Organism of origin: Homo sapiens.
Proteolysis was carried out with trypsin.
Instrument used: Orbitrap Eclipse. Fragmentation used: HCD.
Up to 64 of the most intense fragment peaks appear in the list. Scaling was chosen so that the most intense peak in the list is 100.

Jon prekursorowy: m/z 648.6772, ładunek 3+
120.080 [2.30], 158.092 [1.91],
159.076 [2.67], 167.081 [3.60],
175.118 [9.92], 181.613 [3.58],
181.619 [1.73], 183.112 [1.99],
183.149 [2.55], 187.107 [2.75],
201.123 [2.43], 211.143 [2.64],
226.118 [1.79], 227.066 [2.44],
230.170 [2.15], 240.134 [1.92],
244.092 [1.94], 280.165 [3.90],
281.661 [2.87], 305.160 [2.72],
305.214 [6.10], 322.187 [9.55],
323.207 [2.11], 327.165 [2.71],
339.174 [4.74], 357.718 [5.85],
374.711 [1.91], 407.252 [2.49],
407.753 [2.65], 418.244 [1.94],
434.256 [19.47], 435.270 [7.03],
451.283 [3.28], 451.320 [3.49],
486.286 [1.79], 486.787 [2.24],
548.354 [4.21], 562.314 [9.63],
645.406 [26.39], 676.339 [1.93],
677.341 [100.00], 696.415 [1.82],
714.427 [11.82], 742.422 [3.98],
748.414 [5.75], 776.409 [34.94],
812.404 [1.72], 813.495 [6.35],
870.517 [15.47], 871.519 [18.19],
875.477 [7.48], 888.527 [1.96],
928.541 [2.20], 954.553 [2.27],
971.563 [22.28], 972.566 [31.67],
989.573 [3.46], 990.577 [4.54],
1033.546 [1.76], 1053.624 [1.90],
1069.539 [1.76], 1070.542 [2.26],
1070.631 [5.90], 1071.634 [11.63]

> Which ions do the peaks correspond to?
120.080: imm(F); 158.092: y(1)-NH3; 159.076: internal TG; 175.118: y(1); 183.112: internal VT-H2O; 183.149: internal PL-CO; 201.123: internal VT; 211.143: internal PL; 244.092: internal QD; 305.160: y(2)-NH3; 305.214: whole tag; 322.187: y(2); 323.207: y(5)^2; 357.718: y(6)-H3PO4^2; 407.252: y(7)-H3PO4^2; 418.244: y(3)-NH3; 434.256: b(1); 435.270: y(3); 486.286: y(9)-H3PO4^2; 548.354: y(4); 562.314: b(2); 645.406: y(5); 677.341: b(3); 714.427: y(6)-H3PO4; 748.414: a(4); 776.409: b(4); 812.404: y(6); 813.495: y(7)-H3PO4; 870.517: y(8)-H3PO4; 875.477: b(5); 971.563: y(9)-H3PO4; 1033.546: b(7); 1069.539: y(9); 1070.542: y(9) isotope; 1070.631: y(10)-H3PO4

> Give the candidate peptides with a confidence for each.
(tmtpro)-EQDVVTGVS(ph)PLLFR
Probability correct: 0.99

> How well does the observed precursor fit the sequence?
The deviation from the calculated m/z of 648.6769 is +0.4 ppm.

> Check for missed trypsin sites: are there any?
No.

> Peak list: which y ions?
y1, y2, y3, y4, y5, y6 and y9.

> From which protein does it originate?
Microtubule-associated serine/threonine-protein kinase 2 (MAST2, Q6P0Q8), residues 58 to 71.